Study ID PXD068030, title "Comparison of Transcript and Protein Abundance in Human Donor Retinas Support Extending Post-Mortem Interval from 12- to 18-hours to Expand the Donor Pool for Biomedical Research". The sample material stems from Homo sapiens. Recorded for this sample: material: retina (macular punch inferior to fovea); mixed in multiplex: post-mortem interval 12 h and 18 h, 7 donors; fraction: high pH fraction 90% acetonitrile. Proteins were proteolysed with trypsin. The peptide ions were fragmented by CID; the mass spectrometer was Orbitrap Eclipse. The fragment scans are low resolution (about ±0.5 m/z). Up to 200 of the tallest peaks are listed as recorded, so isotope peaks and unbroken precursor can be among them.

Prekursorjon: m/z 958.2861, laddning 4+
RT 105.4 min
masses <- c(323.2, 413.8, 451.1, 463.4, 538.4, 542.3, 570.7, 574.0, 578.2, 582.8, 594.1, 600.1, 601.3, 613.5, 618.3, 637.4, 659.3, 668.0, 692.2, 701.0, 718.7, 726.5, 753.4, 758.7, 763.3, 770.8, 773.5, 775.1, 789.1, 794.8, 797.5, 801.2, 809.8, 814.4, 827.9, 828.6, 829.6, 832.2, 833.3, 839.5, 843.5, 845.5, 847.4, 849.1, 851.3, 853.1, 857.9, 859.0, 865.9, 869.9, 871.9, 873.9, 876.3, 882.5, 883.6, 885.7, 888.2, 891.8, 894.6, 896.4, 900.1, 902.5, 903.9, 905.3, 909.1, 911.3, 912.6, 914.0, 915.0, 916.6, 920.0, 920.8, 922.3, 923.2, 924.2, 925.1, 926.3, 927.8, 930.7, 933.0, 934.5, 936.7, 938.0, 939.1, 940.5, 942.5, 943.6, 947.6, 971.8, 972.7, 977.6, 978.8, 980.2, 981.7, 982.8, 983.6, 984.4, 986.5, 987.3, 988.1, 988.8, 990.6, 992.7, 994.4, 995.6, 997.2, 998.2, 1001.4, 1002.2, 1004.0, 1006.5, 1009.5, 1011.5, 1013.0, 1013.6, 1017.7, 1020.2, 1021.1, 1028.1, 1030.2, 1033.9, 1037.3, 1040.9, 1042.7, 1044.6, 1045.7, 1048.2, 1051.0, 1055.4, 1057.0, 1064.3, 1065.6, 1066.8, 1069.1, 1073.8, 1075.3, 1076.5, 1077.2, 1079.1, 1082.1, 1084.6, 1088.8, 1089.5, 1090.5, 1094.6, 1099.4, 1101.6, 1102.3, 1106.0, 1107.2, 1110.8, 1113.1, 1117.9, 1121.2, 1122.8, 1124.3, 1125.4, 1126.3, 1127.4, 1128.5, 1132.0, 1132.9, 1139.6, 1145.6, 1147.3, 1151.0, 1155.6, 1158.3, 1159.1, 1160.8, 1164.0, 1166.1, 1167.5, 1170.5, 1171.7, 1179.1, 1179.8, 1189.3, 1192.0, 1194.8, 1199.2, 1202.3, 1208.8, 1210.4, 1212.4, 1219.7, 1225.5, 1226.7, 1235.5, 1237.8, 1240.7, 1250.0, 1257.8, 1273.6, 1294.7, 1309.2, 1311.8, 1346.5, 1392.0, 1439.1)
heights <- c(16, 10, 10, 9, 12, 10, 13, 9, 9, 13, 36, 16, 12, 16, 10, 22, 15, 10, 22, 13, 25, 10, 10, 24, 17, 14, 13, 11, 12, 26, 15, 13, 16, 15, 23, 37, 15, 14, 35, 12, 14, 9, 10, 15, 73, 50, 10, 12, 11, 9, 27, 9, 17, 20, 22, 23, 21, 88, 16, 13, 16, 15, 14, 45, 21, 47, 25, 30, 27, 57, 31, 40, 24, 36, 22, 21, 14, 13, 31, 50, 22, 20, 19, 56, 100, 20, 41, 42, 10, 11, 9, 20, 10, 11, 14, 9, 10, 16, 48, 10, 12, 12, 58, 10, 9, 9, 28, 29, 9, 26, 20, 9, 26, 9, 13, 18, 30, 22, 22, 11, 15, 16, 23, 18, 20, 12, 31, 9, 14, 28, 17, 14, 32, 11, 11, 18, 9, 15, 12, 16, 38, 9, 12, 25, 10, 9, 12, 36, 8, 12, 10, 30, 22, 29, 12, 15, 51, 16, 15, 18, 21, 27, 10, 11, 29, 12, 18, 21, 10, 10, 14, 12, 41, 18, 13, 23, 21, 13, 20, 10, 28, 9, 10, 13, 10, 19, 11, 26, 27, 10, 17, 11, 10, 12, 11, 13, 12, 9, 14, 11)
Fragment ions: 538.4 y2, 990.6 y6, 987.3 y15++, 828.6 b5, 1044.6 b16++, 1158.3 b18++, 829.6 b5 13C
First choice: (+304.21)-ISLPLPNFSSLN(+0.98)LRETNLDSLPLVDTHSK(+304.21), 65%; alternatively (+304.21)-ISLPLPN(+0.98)FSSLNLRETNLDSLPLVDTHSK(+304.21), 15%; alternatively (+304.21)-ISLPLPNFSSLNLR(+0.98)ETNLDSLPLVDTHSK(+304.21), 10%
The fragments leave the site open.